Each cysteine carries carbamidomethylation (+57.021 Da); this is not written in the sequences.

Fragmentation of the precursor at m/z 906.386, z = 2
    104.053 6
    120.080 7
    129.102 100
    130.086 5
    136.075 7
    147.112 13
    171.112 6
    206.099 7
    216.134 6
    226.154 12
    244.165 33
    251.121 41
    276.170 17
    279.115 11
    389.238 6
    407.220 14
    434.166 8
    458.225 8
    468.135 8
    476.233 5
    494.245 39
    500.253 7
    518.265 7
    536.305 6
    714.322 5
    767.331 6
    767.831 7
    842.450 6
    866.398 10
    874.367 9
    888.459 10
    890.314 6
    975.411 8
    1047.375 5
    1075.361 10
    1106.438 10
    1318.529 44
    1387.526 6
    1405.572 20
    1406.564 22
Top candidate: MFKSPDMTCCFYPK, 99%
Mods: only the fixed ones
Molecular formula: C80H118N18O22S4
Explained intensity: 79%
Backbone bonds with an ion: 9 of 13
Measured neutral mass: 1810.757 Da
Order not shown by the fragments: M1-F2, P5-D6, C10-Y12
Assigned peaks:
    104.053 6 immonium M
    120.080 7 immonium F
    129.102 100 y1-H2O
    130.086 5 y1-NH3
    136.075 7 immonium Y
    147.112 13 y1
    171.112 6 none
    206.099 7 none
    216.134 6 int. KS
    226.154 12 y2-H2O
    244.165 33 y2
    251.121 41 a2
    276.170 17 int. FK
    279.115 11 b2
    389.238 6 none
    407.220 14 none
    434.166 8 none
    458.225 8 none
    468.135 8 int. CCF
    476.233 5 b4-H2O
    494.245 39 b4
    500.253 7 none
    518.265 7 none
    536.305 6 none
    714.322 5 y5
    767.331 6 y12^2+
    767.831 7 y12^2+ 13C
    842.450 6 none
    866.398 10 none
    874.367 9 y6
    888.459 10 none
    890.314 6 none
    975.411 8 y7
    1047.375 5 none
    1075.361 10 none
    1106.438 10 y8
    1318.529 44 y10
    1387.526 6 b11-H2O
    1405.572 20 y11
    1406.564 22 y11 13C

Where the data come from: Sample conditions: run type: standard. Precursors were fragmented using HCD. The sample consists of synthetic peptides.